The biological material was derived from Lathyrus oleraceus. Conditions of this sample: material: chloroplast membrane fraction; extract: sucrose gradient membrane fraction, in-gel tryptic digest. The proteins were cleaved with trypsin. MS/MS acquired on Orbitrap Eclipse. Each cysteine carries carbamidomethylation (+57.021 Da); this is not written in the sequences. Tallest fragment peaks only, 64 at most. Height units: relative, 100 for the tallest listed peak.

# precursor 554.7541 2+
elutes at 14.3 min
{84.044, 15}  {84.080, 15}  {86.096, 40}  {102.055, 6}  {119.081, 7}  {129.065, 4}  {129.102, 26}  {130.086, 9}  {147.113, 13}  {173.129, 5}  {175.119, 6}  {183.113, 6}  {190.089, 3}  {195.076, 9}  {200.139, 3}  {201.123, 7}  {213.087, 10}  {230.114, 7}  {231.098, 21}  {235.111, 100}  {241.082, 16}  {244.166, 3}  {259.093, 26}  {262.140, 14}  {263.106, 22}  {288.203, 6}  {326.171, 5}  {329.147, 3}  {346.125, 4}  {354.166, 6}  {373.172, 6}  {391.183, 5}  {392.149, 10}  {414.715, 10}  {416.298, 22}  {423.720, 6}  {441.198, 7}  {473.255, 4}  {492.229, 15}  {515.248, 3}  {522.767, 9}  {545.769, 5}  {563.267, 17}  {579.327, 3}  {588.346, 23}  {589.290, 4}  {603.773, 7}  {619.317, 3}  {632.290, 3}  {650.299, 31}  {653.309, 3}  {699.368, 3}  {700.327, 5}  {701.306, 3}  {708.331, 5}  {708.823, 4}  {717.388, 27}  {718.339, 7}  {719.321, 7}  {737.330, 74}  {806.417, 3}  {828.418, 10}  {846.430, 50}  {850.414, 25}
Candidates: {"EEISSATEDK": "99%"}
Modified residues: none
Formula: C44H73N11O22
Theoretical neutral mass: 1107.4932 Da
Error: +0.4 ppm
Matched intensity: 50%
Bonds covered: 8 of 9
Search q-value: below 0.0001
Order taken from the database: none
What each peak is:
147.113 → y1
262.140 → y2
391.183 → y3
492.229 → y4
563.267 → y5
650.299 → y6
737.330 → y7
850.414 → y8
259.093 → b2
129.102 → y1-H2O
130.086 → y1-NH3
373.172 → y3-H2O
632.290 → y6-H2O
719.321 → y7-H2O
241.082 → b2-H2O
354.166 → b3-H2O
441.198 → b4-H2O
102.055 → a1
231.098 → a2
173.129 → internal-IS-CO
183.113 → internal-IS-H2O
201.123 → internal-IS
346.125 → internal-TED
84.044 → imm. E-H2O
84.080 → imm. K-NH3
86.096 → imm. L/I